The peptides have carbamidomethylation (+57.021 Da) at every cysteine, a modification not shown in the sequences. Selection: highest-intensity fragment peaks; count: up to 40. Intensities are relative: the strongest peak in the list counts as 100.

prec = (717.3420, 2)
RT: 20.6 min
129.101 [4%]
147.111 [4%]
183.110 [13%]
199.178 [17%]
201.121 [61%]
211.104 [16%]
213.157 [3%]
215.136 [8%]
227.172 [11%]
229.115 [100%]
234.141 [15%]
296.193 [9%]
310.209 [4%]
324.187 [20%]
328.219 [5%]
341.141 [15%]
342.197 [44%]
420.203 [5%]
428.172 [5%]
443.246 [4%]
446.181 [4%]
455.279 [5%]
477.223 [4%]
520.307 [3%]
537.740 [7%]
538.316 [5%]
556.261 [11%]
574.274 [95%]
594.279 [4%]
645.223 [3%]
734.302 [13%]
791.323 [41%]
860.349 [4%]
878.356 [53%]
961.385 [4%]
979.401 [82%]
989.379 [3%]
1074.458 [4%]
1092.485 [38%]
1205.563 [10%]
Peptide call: EVILTSGCPGGESK
P(correct): 0.99
Formula: C59H100N16O23S; Mass error: -12.1 ppm; Explained intensity: 94%; Cleavages seen: 11 of 13; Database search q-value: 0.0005; Neutral mass: 1432.669 Da
Peak labels:
147.111 → y1
234.141 → y2
420.203 → y4
477.223 → y5
574.274 → y6
734.302 → y7
791.323 → y8
878.356 → y9
979.401 → y10
1092.485 → y11
1205.563 → y12
229.115 → b2
342.197 → b3
455.279 → b4
129.101 → y1-H2O
556.261 → y6-H2O
860.349 → y9-H2O
961.385 → y10-H2O
537.740 → y11-H2O++
594.279 → y12-H2O++
211.104 → b2-H2O
324.187 → b3-H2O
538.316 → b5-H2O
201.121 → a2
199.178 → internal IL-CO
213.157 → internal VI
215.136 → internal LT
227.172 → internal IL
310.209 → internal ILT-H2O
328.219 → internal ILT
341.141 → internal PGGE
428.172 → internal PGGES

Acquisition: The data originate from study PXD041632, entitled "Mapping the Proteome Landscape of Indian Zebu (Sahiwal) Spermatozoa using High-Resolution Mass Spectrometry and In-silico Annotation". Taxon: Bos taurus. Sample conditions: strain: Sahiwal; material: spermatozoa. Proteins were digested with trypsin. Instrument of acquisition: maXis.